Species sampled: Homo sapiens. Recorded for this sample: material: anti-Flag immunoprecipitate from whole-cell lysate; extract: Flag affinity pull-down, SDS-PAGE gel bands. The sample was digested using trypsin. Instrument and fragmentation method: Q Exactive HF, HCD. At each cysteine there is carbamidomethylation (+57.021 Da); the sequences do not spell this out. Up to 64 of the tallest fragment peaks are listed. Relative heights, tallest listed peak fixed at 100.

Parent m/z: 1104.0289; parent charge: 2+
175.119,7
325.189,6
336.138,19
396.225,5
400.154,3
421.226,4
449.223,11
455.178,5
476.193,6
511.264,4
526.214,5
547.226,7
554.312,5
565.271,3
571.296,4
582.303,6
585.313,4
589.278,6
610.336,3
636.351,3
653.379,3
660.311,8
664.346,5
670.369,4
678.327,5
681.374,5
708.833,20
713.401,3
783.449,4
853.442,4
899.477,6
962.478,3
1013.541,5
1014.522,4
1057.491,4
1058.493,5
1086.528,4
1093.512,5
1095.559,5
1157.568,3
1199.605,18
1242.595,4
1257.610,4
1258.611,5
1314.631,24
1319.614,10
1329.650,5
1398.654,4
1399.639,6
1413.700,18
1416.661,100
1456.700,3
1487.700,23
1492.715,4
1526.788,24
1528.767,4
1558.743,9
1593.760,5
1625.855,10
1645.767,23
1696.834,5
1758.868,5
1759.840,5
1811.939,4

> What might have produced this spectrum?
#1 GMFLISAAPPEMYEVHTASR [0.90]

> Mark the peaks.
m/z 1416.661: y12
m/z 1645.767: y15
m/z 1487.700: y13
m/z 708.833: y12^2
m/z 336.138: b3
m/z 449.223: b4
m/z 1319.614: y11
m/z 1558.743: y14
m/z 660.311: y11^2
m/z 175.119: y1
m/z 1399.639: y12-NH3
m/z 1758.868: y16
m/z 1093.512: y9
m/z 421.226: a4
m/z 1398.654: y12-H2O
m/z 571.296: y5
m/z 670.369: y6
m/z 962.478: y8

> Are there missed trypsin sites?
It has none.

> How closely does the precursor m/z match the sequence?
We calculate m/z 1104.0348, so the error is -5.4 ppm.

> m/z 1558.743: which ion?
At m/z 1558.743: y14, corresponding to the last 14 residues (AAPPEMYEVHTASR), charge 1+.